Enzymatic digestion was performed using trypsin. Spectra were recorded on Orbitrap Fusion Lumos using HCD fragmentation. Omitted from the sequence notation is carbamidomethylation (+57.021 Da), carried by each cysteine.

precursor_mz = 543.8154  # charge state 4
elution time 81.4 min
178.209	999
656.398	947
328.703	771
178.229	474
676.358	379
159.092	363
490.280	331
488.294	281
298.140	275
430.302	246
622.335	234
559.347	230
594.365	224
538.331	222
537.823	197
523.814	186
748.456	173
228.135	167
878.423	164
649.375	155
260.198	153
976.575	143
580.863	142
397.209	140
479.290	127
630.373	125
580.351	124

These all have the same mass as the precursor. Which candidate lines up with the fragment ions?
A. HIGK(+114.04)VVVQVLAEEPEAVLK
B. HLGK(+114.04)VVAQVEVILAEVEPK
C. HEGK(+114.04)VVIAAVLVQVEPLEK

The answer is HIGK(+114.04)VVVQVLAEEPEAVLK, option A.

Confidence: almost certain, 99%
Explained peaks: 228.14: int. VQ | 260.20: y2 | 298.14: int. PEA | 328.70: y6(2+) | 397.21: int. PEAV | 430.30: y4 | 479.29: b8-H2O(2+) | 488.29: b8(2+) | 537.82: b9(2+) | 559.35: y5 | 594.37: b10(2+) | 649.38: b5 | 656.40: y6 | 748.46: b6